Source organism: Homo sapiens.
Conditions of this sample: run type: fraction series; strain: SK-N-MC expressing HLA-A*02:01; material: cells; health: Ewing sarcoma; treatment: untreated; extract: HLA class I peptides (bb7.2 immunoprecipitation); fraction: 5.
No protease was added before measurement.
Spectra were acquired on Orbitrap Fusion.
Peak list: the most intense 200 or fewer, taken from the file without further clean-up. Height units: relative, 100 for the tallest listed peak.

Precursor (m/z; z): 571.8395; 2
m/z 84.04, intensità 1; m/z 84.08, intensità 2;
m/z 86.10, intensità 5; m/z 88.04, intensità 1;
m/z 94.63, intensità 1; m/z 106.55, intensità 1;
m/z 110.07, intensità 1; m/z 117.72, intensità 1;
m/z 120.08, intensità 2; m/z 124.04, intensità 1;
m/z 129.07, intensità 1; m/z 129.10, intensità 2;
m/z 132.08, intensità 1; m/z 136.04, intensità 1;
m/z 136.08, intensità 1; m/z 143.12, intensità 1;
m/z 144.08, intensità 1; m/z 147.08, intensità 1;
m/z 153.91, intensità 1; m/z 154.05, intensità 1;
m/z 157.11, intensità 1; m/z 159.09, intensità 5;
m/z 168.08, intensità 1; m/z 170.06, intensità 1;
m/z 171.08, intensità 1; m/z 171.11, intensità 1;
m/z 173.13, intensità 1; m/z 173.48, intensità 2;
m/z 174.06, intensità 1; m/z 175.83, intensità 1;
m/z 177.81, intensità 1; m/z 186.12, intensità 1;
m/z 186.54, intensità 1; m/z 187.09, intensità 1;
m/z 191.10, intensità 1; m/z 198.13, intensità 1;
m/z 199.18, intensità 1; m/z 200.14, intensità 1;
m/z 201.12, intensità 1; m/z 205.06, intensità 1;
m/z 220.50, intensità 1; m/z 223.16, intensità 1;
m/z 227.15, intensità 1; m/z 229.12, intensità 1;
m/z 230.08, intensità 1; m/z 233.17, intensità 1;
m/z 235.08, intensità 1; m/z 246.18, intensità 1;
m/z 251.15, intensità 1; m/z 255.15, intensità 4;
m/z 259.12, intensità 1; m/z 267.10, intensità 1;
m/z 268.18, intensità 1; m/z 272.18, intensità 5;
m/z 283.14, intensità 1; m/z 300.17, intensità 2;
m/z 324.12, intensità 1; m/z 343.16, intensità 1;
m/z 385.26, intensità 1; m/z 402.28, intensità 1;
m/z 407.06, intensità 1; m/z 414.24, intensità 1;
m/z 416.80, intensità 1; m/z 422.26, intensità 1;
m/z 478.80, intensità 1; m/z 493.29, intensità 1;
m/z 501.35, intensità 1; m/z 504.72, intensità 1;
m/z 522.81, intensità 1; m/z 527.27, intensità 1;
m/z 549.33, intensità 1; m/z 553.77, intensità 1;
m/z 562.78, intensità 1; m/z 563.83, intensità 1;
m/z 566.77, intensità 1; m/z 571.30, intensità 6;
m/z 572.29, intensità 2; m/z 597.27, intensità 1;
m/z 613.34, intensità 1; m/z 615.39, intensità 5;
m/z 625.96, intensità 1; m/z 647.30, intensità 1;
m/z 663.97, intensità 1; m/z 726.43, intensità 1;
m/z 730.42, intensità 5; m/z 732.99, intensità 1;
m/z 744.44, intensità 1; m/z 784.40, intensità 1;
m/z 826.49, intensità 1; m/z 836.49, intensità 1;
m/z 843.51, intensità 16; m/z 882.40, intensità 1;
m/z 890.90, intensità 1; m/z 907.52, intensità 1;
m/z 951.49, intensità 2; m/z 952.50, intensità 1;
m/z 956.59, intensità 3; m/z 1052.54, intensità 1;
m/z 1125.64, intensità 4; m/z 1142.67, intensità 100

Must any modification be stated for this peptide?
No reportable modification.

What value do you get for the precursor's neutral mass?
1141.664 Da, obtained as 2 × (m/z − 1.00728).

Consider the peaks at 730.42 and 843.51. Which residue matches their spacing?
The spacing comes out at 113.09. That corresponds to leucine or isoleucine (L/I), residue mass 113.08.

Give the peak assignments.
y2+ +KV: 246.18
y3+ +R: 402.28
y4+ +V: 501.35
y5+ +N: 615.39
y6+ +D: 730.42
y7+ +L: 843.51
y7++: 422.26
y8+ +L: 956.59
y8++: 478.80
b2+ +WL: 300.17
a2+: 272.18
a3+: 385.26
p+: 1142.67
LDN internal: 343.16
imm K-NH3: 84.08
imm L/I: 86.10
imm W: 159.09

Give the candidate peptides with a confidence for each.
  WLLDNVRKV (prob. 0.99)

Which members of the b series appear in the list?
b2.

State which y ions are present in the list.
y2, y3, y4, y5, y6, y7 and y8.